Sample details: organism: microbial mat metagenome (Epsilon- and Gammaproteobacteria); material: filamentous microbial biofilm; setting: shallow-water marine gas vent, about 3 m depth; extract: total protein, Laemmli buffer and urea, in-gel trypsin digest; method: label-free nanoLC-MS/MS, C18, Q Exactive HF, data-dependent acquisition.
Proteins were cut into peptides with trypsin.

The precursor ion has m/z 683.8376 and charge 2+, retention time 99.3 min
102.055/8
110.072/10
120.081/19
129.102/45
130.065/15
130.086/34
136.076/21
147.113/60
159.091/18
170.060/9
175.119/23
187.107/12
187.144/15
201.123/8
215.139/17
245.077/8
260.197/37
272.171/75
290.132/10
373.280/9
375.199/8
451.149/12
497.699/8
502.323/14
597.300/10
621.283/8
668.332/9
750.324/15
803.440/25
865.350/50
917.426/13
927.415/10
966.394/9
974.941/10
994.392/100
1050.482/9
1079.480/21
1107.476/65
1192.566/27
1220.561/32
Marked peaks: 147.113 = y1 | 260.197 = y2 | 373.280 = y3 | 502.323 = y4 | 621.283 = b5 | 750.324 = b6 | 865.350 = b7 | 994.392 = b8 | 497.699 = b8(2+) | 1107.476 = b9 | 1220.561 = b10 | 129.102 = y1-18 | 130.086 = y1-17 | 966.394 = a8 | 1079.480 = a9 | 1192.566 = a10 | 245.077 = int. ED | 102.055 = imm E | 120.081 = imm F
Hits: {"MRDAFEDELLK": "very high"}
Modifications: none | Theoretical neutral mass: 1365.6599 Da | Precursor mass error: +0.6 ppm | Explained intensity: 63% | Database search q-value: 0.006 | Cleavage: one end was not made by the enzyme | Order not fixed by the main ion series: M1-F5